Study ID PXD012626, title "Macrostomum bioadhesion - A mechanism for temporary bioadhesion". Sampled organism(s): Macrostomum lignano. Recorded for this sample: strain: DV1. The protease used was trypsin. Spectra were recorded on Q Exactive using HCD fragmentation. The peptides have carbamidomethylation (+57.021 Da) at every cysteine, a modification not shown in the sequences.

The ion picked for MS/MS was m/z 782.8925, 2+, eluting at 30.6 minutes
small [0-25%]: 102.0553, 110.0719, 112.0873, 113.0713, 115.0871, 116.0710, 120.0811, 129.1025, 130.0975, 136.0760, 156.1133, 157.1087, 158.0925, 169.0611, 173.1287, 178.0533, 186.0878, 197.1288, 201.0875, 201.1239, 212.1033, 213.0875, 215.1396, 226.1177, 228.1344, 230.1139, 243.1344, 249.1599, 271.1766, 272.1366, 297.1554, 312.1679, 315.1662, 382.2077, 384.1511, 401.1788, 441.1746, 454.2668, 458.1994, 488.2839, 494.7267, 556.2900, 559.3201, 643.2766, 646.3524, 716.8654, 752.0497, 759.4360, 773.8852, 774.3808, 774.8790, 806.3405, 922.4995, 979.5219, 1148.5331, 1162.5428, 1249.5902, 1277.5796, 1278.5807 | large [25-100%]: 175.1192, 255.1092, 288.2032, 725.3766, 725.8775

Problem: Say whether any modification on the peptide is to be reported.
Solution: No, none.

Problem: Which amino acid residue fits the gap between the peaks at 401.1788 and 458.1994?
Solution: That is a gap of 57.0206, so it matches glycine (G) (residue mass 57.0215).

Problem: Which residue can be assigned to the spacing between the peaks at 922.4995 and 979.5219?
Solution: gap=57.0224; residue=glycine (G); residue mass=57.0215

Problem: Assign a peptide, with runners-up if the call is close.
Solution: DREGQGYISAAELR [firm]

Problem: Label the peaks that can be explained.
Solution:
| m/z | ion |
|---|---|
| 102.0553 | Imm-E |
| 112.0873 | Imm-R-NH3 |
| 136.0760 | Imm-Y |
| 157.1087 | y1-H2O |
| 158.0925 | y1-NH3 |
| 173.1287 | internal IS-CO |
| 175.1192 | y1 |
| 186.0878 | internal GQ |
| 201.0875 | internal AE |
| 201.1239 | internal IS |
| 212.1033 | internal SAA-H2O |
| 215.1396 | internal EL-CO |
| 230.1139 | internal SAA |
| 243.1344 | internal EL |
| 255.1092 | b2-NH3 |
| 271.1766 | y2-NH3 |
| 272.1366 | b2 |
| 288.2032 | y2 |
| 384.1511 | b3-NH3 |
| 401.1788 | b3 |
| 441.1746 | b4-NH3 |
| 458.1994 | b4 |
| 488.2839 | y4 |
| 494.7267 | b9-H2O++ |
| 559.3201 | y5 |
| 643.2766 | b6 |
| 646.3524 | y6 |
| 716.8654 | y13-NH3++ |
| 725.3766 | y13++ |
| 725.8775 | y13++ isotope |
| 759.4360 | y7 |
| 773.8852 | precursor-H2O++ |
| 774.3808 | precursor-NH3++ |
| 774.8790 | precursor-NH3++ isotope |
| 806.3405 | b7 |
| 922.4995 | y8 |
| 979.5219 | y9 |
| 1148.5331 | b11 |
| 1249.5902 | a12 |
| 1277.5796 | b12 |
| 1278.5807 | b12 isotope |

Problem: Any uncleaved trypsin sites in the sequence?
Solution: The chain stayed uncut after R2, which makes 1.

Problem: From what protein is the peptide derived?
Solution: EF-hand domain-containing protein (A0A1I8JSD6), residues 20 to 33 (shared; other genes: 6).

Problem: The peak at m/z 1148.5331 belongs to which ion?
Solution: m/z 1148.5331 represents b11, namely the first 11 residues (DREGQGYISAA), charge 1+.

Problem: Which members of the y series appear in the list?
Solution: y1, y2, y4, y5, y6, y7, y8, y9 and y13.